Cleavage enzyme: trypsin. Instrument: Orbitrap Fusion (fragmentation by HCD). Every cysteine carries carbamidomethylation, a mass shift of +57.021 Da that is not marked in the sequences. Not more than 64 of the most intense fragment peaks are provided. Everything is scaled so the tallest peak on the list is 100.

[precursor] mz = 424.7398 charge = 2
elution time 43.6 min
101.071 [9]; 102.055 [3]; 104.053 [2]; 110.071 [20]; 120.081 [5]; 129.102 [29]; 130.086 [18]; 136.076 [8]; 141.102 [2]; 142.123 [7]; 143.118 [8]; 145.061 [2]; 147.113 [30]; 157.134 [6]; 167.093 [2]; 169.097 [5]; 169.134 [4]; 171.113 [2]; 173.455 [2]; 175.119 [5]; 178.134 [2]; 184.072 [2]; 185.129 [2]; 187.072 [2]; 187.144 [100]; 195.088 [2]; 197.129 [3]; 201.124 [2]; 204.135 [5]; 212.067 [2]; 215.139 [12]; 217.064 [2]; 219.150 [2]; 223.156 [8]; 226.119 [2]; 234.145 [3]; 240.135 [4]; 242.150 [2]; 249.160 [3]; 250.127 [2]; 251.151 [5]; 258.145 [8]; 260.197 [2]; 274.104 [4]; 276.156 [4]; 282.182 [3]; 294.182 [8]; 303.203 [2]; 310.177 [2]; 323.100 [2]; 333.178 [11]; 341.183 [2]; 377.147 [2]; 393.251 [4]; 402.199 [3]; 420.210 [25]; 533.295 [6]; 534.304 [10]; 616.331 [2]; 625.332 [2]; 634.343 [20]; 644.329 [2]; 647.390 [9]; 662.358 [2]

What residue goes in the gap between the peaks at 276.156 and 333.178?
The gap comes to 57.022. The residue that fits is glycine (G), residue mass 57.021.

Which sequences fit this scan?
TITLSGEK
Match confidence: 0.99
Competing matches: none

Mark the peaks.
[(147.113, "y1"), (276.156, "y2"), (333.178, "y3"), (420.210, "y4"), (533.295, "y5"), (634.343, "y6"), (215.139, "b2"), (129.102, "y1-H2O"), (130.086, "y1-NH3"), (258.145, "y2-H2O"), (402.199, "y4-H2O"), (616.331, "y6-H2O"), (197.129, "b2-H2O"), (187.144, "a2"), (145.061, "internal SG"), (187.072, "internal GE"), (201.124, "internal LS"), (274.104, "internal SGE"), (102.055, "imm(E)")]

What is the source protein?
Outer membrane autotransporter barrel domain protein (HMPREF0397_0489, D5RBA4), residues 1930 to 1937.